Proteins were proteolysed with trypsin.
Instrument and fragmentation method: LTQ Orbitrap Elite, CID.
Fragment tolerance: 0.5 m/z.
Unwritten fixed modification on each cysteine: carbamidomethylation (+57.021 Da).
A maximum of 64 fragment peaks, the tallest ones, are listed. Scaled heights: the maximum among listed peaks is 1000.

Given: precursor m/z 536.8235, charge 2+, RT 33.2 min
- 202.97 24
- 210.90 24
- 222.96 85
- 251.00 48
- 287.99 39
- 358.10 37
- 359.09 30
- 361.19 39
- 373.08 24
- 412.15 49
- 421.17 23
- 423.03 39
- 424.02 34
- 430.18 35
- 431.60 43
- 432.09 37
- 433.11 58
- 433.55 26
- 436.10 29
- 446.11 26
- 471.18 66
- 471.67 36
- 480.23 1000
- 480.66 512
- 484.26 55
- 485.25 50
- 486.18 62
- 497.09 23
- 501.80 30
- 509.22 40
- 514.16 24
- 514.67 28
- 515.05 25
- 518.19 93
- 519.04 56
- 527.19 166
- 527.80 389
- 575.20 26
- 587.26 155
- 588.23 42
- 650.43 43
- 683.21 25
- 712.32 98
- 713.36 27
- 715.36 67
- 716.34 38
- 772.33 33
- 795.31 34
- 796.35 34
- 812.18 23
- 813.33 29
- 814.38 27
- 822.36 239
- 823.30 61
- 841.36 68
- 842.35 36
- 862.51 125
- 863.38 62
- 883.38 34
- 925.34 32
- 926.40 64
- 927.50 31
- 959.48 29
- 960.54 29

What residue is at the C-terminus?
K, lysine.

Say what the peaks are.
y8(2+) = 480.23, prec-H2O(2+) = 527.80, y5 = 587.26, y7 = 862.51, b6 = 712.32, y6 = 715.36, b8 = 926.40, y7 13C = 863.38, b4 = 486.18, y5 13C = 588.23, y3 = 361.19, y6 13C = 716.34, b3 = 358.10, b7-NH3 = 796.35, b7-H2O = 795.31, b8 13C = 927.50, b7 = 813.33, y8 = 959.48, b6 13C = 713.36

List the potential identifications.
{"IPFKPETLK": 0.99}